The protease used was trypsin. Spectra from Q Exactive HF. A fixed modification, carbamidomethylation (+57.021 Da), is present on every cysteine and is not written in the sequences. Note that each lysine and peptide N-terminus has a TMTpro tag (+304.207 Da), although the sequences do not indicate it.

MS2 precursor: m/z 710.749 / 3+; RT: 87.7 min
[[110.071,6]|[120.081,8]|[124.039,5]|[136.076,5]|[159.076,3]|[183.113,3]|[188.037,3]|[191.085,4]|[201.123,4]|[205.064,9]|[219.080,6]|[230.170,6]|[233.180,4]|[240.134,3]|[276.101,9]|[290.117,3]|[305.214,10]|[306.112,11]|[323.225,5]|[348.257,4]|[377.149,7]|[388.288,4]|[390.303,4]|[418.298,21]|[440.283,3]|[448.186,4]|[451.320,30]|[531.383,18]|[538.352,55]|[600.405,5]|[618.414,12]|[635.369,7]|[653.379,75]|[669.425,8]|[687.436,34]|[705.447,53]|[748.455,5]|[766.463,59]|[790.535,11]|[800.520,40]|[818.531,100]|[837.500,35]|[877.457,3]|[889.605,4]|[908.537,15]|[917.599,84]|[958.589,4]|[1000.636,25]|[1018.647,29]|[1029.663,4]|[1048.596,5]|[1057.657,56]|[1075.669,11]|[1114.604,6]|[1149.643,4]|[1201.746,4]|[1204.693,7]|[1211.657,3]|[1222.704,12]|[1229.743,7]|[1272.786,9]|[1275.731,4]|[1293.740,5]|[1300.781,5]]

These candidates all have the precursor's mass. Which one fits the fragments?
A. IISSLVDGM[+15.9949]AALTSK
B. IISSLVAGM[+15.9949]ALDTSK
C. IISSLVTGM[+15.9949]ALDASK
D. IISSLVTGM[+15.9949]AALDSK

D, IISSLVTGM[+15.9949]AALDSK. Series b and y, matched ions: 8 for A, 8 for B, 14 for C and 16 for D.

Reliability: high, 99%
Explained peaks: 159.08 = int(TG) | 183.11 = int(IS-H2O) | 191.09 = int(M[+15.9949]A-CO) | 201.12 = int(IS) | 205.06 = int(GM[+15.9949]) | 219.08 = int(M[+15.9949]A) | 276.10 = int(GM[+15.9949]A) | 290.12 = int(M[+15.9949]AA) | 305.21 = cleaved tag | 306.11 = int(TGM[+15.9949]) | 377.15 = int(TGM[+15.9949]A) | 390.30 = a1 | 418.30 = b1 | 451.32 = y1 | 531.38 = b2 | 538.35 = y2 | 600.41 = b3-H2O | 618.41 = b3 | 635.37 = y3-H2O | 653.38 = y3 | 687.44 = b4-H2O | 705.45 = b4 | 748.46 = y4-H2O | 766.46 = y4 | 790.54 = a5 | 800.52 = b5-H2O | 818.53 = b5 | 837.50 = y5 | 889.61 = a6 | 908.54 = y6 | 917.60 = b6 | 1000.64 = b7-H2O | 1018.65 = b7 | 1048.60 = y8-CH4SO | 1057.66 = b8-H2O | 1075.67 = b8 | 1149.64 = y9-CH4SO | 1204.69 = b9-H2O | 1222.70 = b9 | 1229.74 = b10-CH4SO | 1275.73 = b10-H2O | 1293.74 = b10 | 1300.78 = b11-CH4SO